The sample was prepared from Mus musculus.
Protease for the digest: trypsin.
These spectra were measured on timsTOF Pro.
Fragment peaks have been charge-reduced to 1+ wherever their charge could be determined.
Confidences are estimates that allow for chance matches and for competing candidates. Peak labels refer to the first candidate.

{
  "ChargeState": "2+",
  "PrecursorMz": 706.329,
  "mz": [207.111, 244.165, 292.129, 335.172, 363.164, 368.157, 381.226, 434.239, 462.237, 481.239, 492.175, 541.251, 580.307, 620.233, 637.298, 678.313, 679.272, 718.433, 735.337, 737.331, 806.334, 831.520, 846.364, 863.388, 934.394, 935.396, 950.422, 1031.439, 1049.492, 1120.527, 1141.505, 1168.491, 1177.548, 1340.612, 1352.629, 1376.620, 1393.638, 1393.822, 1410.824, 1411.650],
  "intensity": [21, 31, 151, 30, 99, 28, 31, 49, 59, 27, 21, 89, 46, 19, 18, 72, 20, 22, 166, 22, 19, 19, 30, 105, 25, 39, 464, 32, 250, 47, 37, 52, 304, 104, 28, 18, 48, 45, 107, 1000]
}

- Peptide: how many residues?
  Its length is 13 residues.

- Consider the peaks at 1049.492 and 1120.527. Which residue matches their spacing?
  The two peaks differ by 71.035; this matches alanine (A), residue mass 71.037.

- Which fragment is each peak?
  207.111 a2, 244.165 y2, 292.129 b3, 335.172 a4, 363.164 b4, 381.226 y3, 434.239 a5, 462.237 b5, 492.175 int GHC(+57.02)H, 541.251 y4, 678.313 y5, 735.337 y6, 846.364 y7-NH3, 863.388 y7, 950.422 y8, 1031.439 b10, 1049.492 y9, 1120.527 y10, 1168.491 b11, 1177.548 y11, 1340.612 y12, 1411.650 parent

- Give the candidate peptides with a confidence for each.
  AYGAVSQGHC(+57.02)HPK - 99%

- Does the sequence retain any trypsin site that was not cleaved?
  No missed cleavages.

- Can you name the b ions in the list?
  b3, b4, b5, b10 and b11.

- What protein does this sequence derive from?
  Ornithine aminotransferase, mitochondrial (Oat, P29758), residues 84 to 96.

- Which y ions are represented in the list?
  y2, y3, y4, y5, y6, y7, y8, y9, y10, y11 and y12.